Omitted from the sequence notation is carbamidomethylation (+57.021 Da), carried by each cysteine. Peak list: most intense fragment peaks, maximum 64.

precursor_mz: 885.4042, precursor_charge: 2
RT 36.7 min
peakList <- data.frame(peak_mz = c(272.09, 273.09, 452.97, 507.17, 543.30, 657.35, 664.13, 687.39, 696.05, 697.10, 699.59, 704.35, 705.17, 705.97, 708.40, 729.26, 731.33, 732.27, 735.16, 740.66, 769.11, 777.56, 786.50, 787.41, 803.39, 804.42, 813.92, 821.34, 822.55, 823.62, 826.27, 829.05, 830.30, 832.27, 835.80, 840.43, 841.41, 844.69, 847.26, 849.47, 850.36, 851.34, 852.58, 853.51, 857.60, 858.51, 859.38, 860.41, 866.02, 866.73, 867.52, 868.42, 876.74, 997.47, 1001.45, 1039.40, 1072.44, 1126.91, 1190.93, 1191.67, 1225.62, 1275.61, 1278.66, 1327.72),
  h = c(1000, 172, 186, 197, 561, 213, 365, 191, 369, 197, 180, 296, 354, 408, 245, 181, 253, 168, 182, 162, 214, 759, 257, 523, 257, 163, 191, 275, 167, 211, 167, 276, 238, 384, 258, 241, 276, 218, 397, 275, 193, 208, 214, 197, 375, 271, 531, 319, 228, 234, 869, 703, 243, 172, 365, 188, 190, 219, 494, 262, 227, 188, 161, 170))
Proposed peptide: (ac)-SSPEPSAAAAGAGGDAAGQR (90%)
Modifications: acetylation on the N-terminus
Elemental formula: C70H112N24O30
Calculated mass: 1768.7976 Da
Error: -2.1 ppm
Share of listed intensity explained: 22%
Bond coverage: 7 of 19
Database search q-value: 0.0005
Precursor neutral mass: 1768.794 Da
Residues the ladder does not order: S1-S2, P3-E4, P5-A7, G11-A12, G13-R20
Interpreted peaks:
m/z 657.35: y7-NH3+
m/z 664.13: y16++
m/z 731.33: y8+
m/z 777.56: y18++
m/z 840.43: b9+
m/z 841.41: y10-H2O+
m/z 859.38: y10+
m/z 860.41: y10+ M+1
m/z 876.74: prec-H2O++
m/z 1001.45: y12+
m/z 1039.40: b12+
m/z 1072.44: y13+
m/z 1327.72: y16+

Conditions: The proteins had been digested by trypsin. Fragmentation was done with CID. MS2 resolution: low (0.5 m/z tolerance).